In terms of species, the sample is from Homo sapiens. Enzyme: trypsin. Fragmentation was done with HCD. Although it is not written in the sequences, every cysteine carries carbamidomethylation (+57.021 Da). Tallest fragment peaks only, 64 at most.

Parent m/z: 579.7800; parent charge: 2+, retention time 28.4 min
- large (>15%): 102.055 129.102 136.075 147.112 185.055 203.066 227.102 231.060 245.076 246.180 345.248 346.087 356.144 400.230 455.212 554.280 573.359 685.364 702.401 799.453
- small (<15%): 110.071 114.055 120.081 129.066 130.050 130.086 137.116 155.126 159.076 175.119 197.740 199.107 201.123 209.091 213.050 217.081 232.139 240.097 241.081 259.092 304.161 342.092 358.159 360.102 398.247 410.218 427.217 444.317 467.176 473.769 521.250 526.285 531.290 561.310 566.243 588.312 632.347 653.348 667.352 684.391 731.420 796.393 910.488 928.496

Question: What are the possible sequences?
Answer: DDEPEEVVVK - near certain

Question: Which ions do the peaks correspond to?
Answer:
immonium E	102.055
y1-H2O	129.102
y1-NH3	130.086
y1	147.112
int(EP-CO)	199.107
a2	203.066
int(EP-H2O)	209.091
b2-H2O	213.050
int(DE-CO)	217.081
int(EP)	227.102
b2	231.060
int(EE-H2O)	241.081
int(DE)	245.076
y2	246.180
int(EE)	259.092
b3-H2O	342.092
y3	345.248
int(EPE)	356.144
int(EEV)	358.159
b3	360.102
y7(2+)	400.230
y4	444.317
int(PEEV)	455.212
int(PEEVV)	554.280
y5	573.359
int(PEEVVV)	653.348
y6-H2O	684.391
y6	702.401
y7	799.453
y8-H2O	910.488
y8	928.496

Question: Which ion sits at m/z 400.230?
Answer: Peak m/z 400.230 -> y7(2+): the last 7 residues (PEEVVVK), charge 2+.